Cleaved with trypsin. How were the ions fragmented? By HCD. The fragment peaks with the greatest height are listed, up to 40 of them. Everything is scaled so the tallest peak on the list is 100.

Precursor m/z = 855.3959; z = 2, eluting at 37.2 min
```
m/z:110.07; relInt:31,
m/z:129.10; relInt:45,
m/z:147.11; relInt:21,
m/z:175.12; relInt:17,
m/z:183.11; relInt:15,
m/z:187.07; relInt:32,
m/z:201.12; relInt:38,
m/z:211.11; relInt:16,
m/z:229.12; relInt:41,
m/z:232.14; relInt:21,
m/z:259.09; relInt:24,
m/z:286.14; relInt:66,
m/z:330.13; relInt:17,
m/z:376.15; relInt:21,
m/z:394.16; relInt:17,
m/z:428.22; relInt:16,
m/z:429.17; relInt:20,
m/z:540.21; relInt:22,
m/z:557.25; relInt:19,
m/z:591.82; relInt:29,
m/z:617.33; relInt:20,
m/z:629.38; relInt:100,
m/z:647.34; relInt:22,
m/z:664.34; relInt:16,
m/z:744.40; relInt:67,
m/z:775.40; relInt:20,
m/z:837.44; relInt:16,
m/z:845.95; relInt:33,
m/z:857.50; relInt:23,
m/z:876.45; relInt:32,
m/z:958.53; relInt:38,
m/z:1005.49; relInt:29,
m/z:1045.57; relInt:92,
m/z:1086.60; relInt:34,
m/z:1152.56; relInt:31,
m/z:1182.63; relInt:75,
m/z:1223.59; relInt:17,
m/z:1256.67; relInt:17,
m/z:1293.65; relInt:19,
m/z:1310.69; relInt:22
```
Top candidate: EVEEAFETSAGGGDAIK
Assignment confidence: confident
Alternatives: nothing close
Modifications: none
Monoisotopic mass: 1708.7792 Da
Matched intensity: 25%
Cleavages seen: 8 of 16
Stretches of unproven order: E1-V2, S9-A10, G11-I16
Peak labels:
- 129.10: y1-H2O
- 147.11: y1
- 201.12: a2
- 211.11: b2-H2O
- 229.12: b2
- 617.33: y7
- 775.40: y9
- 876.45: y10
- 1005.49: y11
- 1152.56: y12
- 1223.59: y13